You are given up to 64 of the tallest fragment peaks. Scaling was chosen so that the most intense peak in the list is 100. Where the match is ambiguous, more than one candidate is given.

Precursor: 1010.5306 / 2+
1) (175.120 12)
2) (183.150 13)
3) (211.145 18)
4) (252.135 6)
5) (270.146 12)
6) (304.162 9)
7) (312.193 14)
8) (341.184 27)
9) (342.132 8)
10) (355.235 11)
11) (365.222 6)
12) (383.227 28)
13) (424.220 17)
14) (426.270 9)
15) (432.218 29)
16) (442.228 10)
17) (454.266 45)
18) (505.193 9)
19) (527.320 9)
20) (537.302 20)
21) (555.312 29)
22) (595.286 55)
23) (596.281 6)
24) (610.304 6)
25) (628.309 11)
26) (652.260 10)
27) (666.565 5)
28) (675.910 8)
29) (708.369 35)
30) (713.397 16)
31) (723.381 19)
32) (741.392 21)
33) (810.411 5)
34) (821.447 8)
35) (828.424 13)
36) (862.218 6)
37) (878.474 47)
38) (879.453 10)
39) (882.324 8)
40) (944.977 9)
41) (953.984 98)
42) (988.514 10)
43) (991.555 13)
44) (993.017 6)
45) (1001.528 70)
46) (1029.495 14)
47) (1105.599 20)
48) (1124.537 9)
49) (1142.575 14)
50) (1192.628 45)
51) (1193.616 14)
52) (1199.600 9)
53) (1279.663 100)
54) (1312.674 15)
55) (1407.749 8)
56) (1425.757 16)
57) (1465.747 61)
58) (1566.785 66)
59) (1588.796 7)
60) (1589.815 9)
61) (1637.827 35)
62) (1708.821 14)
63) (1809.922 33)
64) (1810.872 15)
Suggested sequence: IPTAATWSSNLGLIYGAER 99%
Mods: none; Calculated mass: 2019.0425 Da; Mass error: +2.0 ppm; Explained intensity: 87%; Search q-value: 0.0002; Protein's organism: Schizosaccharomyces pombe; Stretches of unproven order: G16-A17
Peak identities:
175.12  y1
183.15  a2
211.15  b2
252.14  int PTA-H2O
270.15  int PTA
304.16  y2
312.19  b3
341.18  int PTAA
355.24  a4
365.22  b4-H2O
383.23  b4
426.27  a5
432.22  y4
442.23  int PTAAT
454.27  b5
527.32  a6
537.30  b6-H2O
555.31  b6
595.29  y5
628.31  int PTAATW
708.37  y6
713.40  a7
723.38  b7-H2O
741.39  b7
810.41  b8-H2O
821.45  y7
828.42  b8
878.47  y8
944.98  y18-H2O^2+
953.98  y18^2+
991.56  y9
1001.53  precursor-H2O^2+
1029.50  b10
1105.60  y10
1142.58  b11
1192.63  y11
1199.60  b12
1279.66  y12
1312.67  b13
1407.75  b14-H2O
1425.76  b14
1465.75  y13
1566.79  y14
1637.83  y15
1809.92  y17

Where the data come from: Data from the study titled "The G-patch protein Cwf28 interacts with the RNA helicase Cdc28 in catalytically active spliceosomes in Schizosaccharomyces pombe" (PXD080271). Origin (species): Schizosaccharomyces pombe. The study asks which proteins associate with the essential fission yeast G-patch protein Cwf28, to place it within the spliceosome. Native Cwf28-containing complexes were isolated by tandem affinity purification from a TAP-tagged strain and identified by LC-MS/MS. Two biological replicates were each measured in technical duplicate, with no control pulldown. Experimental condition: strain: h- cwf28-TAP::KanMX4; genotype: Cwf28 C-terminally TAP-tagged; material: tandem affinity purification eluate from cells; treatment: bait: Cwf28-TAP; medium: YE + 5S, 32 °C; extract: tandem affinity purification, tryptic digest. Protease used: trypsin. MS/MS on LTQ Orbitrap Elite, fragmentation by HCD.